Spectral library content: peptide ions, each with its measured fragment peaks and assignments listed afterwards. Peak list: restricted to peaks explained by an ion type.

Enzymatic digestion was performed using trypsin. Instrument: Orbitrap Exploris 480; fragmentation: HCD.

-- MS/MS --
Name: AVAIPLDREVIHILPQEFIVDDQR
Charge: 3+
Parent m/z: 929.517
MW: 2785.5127
m/z,Intensität,Zuordnung
110.072,33.1,immonium H
120.082,4.5,immonium F
143.119,9.8,a2
171.115,13.5,b2
226.121,5.9,int(PQ)
242.151,35.9,b3
303.179,42.5,y2
327.241,8.1,a4
355.237,7.8,b4
418.207,8.4,y3
623.810,28.6,y10++
657.884,86.9,b12++
680.354,5.1,y11++
680.862,5.3,y11++ 13C
714.428,49.6,b13++
745.393,6.1,y6
770.967,35.8,b14++
805.410,5.3,y13++
892.459,10.3,y7
1021.507,10.3,y8
1064.622,8.9,b10
1177.700,37.2,b11
1216.653,37.8,y20++
1246.615,100.0,y10
1359.704,23.4,y11
1472.757,7.5,y12
1540.925,12.3,b14
ID confidence: 99%

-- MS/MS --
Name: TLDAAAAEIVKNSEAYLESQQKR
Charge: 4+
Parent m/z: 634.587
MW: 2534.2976
m/z,Intensität,Zuordnung
101.072,4.8,immonium Q
102.056,3.3,immonium E
136.076,13.3,immonium Y
143.083,3.3,int(AA)
159.078,4.3,int(DA-CO)
187.072,12.4,int(DA)
187.145,100.0,a2
215.140,18.6,b2
229.120,3.6,int(LD)
258.110,17.3,int(DAA)
314.174,4.0,int(AEI)
329.146,8.4,int(DAAA)
330.168,8.1,b3
343.166,3.7,int(AAAE)
444.752,5.0,y7++
526.282,3.4,y8++
526.783,4.0,y8++ 13C
559.334,3.9,y4
646.366,10.7,y5
665.024,5.9,y17+++
688.700,6.6,y18+++
689.032,11.3,y18+++ 13C
712.384,7.1,y19+++
712.712,14.4,y19+++ 13C
726.862,3.7,y12++
727.364,4.6,y12++ 13C
736.059,3.9,y20+++
736.391,7.6,y20+++ 13C
774.402,20.1,y21+++
774.735,31.2,y21+++ 13C
775.407,33.7,y6
790.917,9.3,y13++
840.446,13.7,y14++
888.492,15.5,y7
896.982,7.6,y15++
961.501,11.0,y16++
997.029,13.2,y17++
997.527,18.2,y17++ 13C
1033.555,9.3,y8-H2O
1051.552,6.8,y8
1068.060,4.2,y19++
1122.598,3.5,y9
ID confidence: 99%